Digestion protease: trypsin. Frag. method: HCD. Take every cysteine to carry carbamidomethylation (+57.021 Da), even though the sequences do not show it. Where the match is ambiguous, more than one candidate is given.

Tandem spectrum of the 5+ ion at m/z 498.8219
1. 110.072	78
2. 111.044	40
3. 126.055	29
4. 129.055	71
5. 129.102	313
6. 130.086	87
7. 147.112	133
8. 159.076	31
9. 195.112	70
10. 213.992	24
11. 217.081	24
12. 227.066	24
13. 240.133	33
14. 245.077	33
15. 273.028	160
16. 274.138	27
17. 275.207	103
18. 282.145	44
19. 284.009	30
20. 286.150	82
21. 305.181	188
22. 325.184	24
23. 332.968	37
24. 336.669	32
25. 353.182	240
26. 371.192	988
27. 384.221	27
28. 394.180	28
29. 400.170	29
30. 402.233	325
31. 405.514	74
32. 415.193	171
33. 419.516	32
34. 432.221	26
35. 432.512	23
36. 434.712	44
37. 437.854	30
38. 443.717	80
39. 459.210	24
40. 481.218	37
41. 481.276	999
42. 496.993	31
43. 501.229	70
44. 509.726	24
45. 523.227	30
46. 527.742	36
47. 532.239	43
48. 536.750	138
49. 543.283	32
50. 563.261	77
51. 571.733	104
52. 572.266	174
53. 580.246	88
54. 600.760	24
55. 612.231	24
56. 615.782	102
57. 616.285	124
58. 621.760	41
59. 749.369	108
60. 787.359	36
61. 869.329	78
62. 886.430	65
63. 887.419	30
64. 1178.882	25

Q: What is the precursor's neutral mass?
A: 2489.073 Da, found by subtracting 1.00728 from the m/z and multiplying the difference by 5.

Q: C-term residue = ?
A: Lysine [K].

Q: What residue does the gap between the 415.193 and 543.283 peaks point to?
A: Taking the difference yields 128.090, in agreement with lysine (K), residue mass 128.095.

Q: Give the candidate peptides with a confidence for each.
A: REEKEDEENTSAADHSEEEKK
Assignment confidence: 99%

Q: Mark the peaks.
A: y1 147.112, y2 275.207, y6 749.369, y7 886.430, y7(2+) 443.717, y8(2+) 501.229, y9(2+) 536.750, y10(2+) 572.266, y11(2+) 615.782, b2 286.150, b3 415.193, b4 543.283, b5(2+) 336.669, b6 787.359, b6(2+) 394.180, b8(2+) 523.227, b9(2+) 580.246, y1-H2O 129.102, y1-NH3 130.086, y7-H2O(2+) 434.712, y9-H2O(2+) 527.742, y10-H2O(2+) 563.261, b9-NH3(2+) 571.733, b10-H2O(2+) 621.760, Imm-H 110.072, y11(2+) M+1 616.285

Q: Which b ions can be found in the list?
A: b2, b3, b4, b5, b6, b8 and b9.

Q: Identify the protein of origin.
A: Transcription factor E2-alpha (TCF3, P15923), residues 499 to 519.

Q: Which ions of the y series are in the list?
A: y1, y2, y6, y7, y8, y9, y10 and y11.

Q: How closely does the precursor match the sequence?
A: theoretical_mz=498.8231; error=-2.4 ppm.